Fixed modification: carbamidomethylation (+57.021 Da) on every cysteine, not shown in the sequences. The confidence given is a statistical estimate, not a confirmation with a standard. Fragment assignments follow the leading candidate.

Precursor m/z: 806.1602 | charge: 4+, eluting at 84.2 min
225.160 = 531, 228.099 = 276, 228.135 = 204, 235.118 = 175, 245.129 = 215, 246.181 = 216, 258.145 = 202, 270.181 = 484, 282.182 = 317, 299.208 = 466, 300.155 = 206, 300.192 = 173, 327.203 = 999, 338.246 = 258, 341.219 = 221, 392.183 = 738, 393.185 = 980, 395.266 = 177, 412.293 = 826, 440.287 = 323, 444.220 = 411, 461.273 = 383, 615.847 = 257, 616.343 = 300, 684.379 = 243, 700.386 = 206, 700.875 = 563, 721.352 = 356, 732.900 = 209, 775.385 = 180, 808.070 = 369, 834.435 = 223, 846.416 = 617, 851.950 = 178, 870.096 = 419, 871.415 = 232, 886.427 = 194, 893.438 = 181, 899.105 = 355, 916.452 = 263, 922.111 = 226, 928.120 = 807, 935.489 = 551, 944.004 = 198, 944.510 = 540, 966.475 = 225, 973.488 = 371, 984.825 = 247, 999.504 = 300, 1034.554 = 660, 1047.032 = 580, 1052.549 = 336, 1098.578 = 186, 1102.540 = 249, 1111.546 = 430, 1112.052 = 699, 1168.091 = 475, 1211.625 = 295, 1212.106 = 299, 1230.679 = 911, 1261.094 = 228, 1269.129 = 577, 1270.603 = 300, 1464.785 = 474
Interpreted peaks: {"228.135": "int. QV", "235.118": "int. PH", "246.181": "y(2)", "258.145": "int. GLS", "270.181": "b(3)", "282.182": "int. VVT-H2O", "299.208": "a(4)", "300.192": "int. VVT", "327.203": "b(4)", "412.293": "a(5)", "440.287": "b(5)", "461.273": "y(4)", "615.847": "y(11)++", "616.343": "y(11)++ isotope", "684.379": "y(12)++", "721.352": "y(6)", "732.900": "y(13)++", "808.070": "y(21)+++", "834.435": "y(7)", "846.416": "y(22)+++", "851.950": "y(15)++", "870.096": "y(23)+++", "899.105": "y(24)+++", "928.120": "y(25)+++", "935.489": "y(8)", "973.488": "y(17)++", "984.825": "y(27)+++", "1034.554": "y(9)", "1047.032": "y(18)++", "1102.540": "y(19)-H2O++", "1111.546": "y(19)++", "1112.052": "y(19)++ isotope", "1168.091": "y(20)++", "1211.625": "y(21)++", "1230.679": "y(11)", "1269.129": "y(22)++", "1464.785": "y(13)"}
Candidate: GVLGLSSAN[+0.9840]SLEFNEHTPHPVVTLMESQVK 80% / GVLGLSSANSLEFNEHTPHPVVTLMESQVK selected as M+1 10%
A deamidated peptide is hard to tell from a heavier isotope of the unmodified one.
Protein: CTP synthase (pyrG, Q1DDB7) | Residues: 397-426 | Organism: Myxococcus xanthus

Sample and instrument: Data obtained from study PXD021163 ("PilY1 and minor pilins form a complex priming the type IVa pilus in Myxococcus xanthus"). This one is from Myxococcus xanthus DK 1622. Cells lysed in 2% SLS at 95 °C, reduced (TCEP), alkylated (iodoacetamide), acetone precipitated, trypsin digested, C18 desalted; nanoLC C18 120 min gradient on Q Exactive Plus, data-dependent MS/MS, label-free quantification (iBAQ). Sample details: strain: DK1622 derivative. Enzymatic digestion was performed using trypsin.